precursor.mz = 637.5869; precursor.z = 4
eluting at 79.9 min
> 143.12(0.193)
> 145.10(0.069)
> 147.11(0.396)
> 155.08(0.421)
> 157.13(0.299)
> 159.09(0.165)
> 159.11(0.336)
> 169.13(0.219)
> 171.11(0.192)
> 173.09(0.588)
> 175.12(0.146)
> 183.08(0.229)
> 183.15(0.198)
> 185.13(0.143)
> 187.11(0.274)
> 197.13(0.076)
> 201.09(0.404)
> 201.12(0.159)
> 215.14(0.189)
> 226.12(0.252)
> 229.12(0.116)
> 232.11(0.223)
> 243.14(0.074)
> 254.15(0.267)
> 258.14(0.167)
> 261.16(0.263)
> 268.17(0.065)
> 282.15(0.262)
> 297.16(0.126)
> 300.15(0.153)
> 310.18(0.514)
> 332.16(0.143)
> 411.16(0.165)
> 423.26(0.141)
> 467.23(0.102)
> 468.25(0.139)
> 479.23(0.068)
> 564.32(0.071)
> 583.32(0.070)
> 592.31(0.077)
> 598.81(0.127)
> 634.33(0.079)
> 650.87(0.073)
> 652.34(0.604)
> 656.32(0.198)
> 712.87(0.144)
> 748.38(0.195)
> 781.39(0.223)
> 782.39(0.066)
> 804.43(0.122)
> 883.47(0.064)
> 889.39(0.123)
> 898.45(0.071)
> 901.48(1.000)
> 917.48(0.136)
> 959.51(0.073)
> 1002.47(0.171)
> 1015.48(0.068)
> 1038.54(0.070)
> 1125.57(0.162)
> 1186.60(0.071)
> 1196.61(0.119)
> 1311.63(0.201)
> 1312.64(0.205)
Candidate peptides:
1. EAVANKGPVSVAIDASHPSFFLYK	99%
Chemical formula: C118H179N29O34; Theoretical neutral mass: 2546.3169 Da; Bond coverage: 13 of 23; Order not fixed by the main ion series: E1-A2, A4-V11, S19-F21
Labelled peaks:
> 143.12(0.193) "AV-CO internal"
> 145.10(0.069) "unknown"
> 147.11(0.396) "y1"
> 155.08(0.421) "GP internal"
> 157.13(0.299) "AI-CO internal"
> 159.09(0.165) "unknown"
> 159.11(0.336) "VS-CO internal"
> 169.13(0.219) "PV-CO internal"
> 171.11(0.192) "AV internal"
> 173.09(0.588) "a2"
> 175.12(0.146) "unknown"
> 183.08(0.229) "b2-H2O"
> 183.15(0.198) "unknown"
> 185.13(0.143) "AI internal"
> 187.11(0.274) "VS internal"
> 197.13(0.076) "PV internal"
> 201.09(0.404) "b2"
> 201.12(0.159) "ID-CO internal"
> 215.14(0.189) "unknown"
> 226.12(0.252) "unknown"
> 229.12(0.116) "ID internal"
> 232.11(0.223) "unknown"
> 243.14(0.074) "unknown"
> 254.15(0.267) "GPV internal"
> 258.14(0.167) "SVA internal"
> 261.16(0.263) "FL internal"
> 268.17(0.065) "unknown"
> 282.15(0.262) "b3-H2O"
> 297.16(0.126) "unknown"
> 300.15(0.153) "b3"
> 310.18(0.514) "y2"
> 332.16(0.143) "PSF internal"
> 411.16(0.165) "DASH internal"
> 423.26(0.141) "y3"
> 467.23(0.102) "b5-H2O"
> 468.25(0.139) "b10-H2O^2+"
> 479.23(0.068) "PSFF internal"
> 564.32(0.071) "unknown"
> 583.32(0.070) "unknown"
> 592.31(0.077) "PSFFL internal"
> 598.81(0.127) "y10^2+"
> 634.33(0.079) "unknown"
> 650.87(0.073) "unknown"
> 652.34(0.604) "b7-H2O"
> 656.32(0.198) "y11^2+"
> 712.87(0.144) "y12^2+"
> 748.38(0.195) "y13^2+"
> 781.39(0.223) "unknown"
> 782.39(0.066) "unknown"
> 804.43(0.122) "y6"
> 883.47(0.064) "y7-H2O"
> 889.39(0.123) "unknown"
> 898.45(0.071) "unknown"
> 901.48(1.000) "y7"
> 917.48(0.136) "unknown"
> 959.51(0.073) "unknown"
> 1002.47(0.171) "unknown"
> 1015.48(0.068) "unknown"
> 1038.54(0.070) "y8"
> 1125.57(0.162) "y9"
> 1186.60(0.071) "unknown"
> 1196.61(0.119) "y10"
> 1311.63(0.201) "y11"
> 1312.64(0.205) "y11 isotope"

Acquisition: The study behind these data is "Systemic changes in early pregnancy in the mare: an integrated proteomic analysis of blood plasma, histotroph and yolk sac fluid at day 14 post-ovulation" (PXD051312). The analysed material came from Equus caballus. Digestion protease: trypsin. Fragment ions were generated by HCD.